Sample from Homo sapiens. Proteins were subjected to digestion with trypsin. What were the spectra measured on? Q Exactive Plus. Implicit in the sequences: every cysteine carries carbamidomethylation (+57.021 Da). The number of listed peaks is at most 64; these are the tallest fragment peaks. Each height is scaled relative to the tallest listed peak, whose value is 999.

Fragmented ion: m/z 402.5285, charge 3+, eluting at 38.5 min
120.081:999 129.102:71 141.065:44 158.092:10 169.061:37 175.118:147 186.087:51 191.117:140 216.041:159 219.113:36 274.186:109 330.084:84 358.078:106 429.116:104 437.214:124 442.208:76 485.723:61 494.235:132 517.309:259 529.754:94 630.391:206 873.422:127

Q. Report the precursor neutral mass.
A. 1204.564 Da, obtained as 3 × (m/z − 1.00728).

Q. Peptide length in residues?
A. 9 residues long.

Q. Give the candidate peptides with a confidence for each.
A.
- FANY(+79.97)IDKVR	0.99

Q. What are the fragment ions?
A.
120.081,immonium F
158.092,y1-NH3
175.118,y1
186.087,internal AN
191.117,a2
216.041,immonium Y(ph)
219.113,b2
274.186,y2
330.084,internal NY(+79.97)-CO
358.078,internal NY(+79.97)
429.116,internal ANY(+79.97)
437.214,y6++
485.723,y7-NH3++
494.235,y7++
517.309,y4
529.754,y8++
630.391,y5
873.422,y6